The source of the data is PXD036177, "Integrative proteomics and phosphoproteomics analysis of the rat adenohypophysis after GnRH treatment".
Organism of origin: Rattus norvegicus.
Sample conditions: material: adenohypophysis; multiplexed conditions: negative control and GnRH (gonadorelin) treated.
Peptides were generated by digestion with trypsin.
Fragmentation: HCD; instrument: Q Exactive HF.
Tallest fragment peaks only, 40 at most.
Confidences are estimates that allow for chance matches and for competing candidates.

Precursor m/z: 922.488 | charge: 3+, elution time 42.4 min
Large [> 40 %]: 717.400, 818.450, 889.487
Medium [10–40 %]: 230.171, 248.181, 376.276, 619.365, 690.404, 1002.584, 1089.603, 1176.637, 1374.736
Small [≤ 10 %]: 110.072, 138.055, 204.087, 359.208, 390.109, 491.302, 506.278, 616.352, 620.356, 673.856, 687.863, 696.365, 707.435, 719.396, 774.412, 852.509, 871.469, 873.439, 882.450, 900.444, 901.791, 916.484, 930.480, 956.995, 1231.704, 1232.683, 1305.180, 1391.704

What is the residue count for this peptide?
Its length is 21 residues.

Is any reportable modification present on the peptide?
Yes. To report: a TMT 6/10/11-plex tag on K5, carbamidomethylation on C10 and a TMT 6/10/11-plex tag on K21.

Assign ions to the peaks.
y1 +K[TMT6plex] 376.276 | y2 +D 491.302 | y3 +E 620.356 | y4 +P 717.400 | y4 2+ 359.208 | y5 +T 818.450 | y6 +A 889.487 | y7 +L 1002.584 | y8 +S 1089.603 | y9 +S 1176.637 | y11 +PT 1374.736 | y11 2+ 687.863 | b9 1231.704 | b9 2+ 616.352 | b10 2+ +C[Carbamidomethyl] 696.365 | b14 2+ 882.450 | y6-H2O 871.469 | b14-H2O 2+ 873.439 | b15-NH3 2+ 930.480 | prec-H2O 3+ 916.484 | internal NDC[Carbamidomethyl] 390.109 | tag ion 230.171

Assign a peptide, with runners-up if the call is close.
EFIAK[TMT6plex]AINDC[Carbamidomethyl]PTSSLATPEDK[TMT6plex] - secure, 99%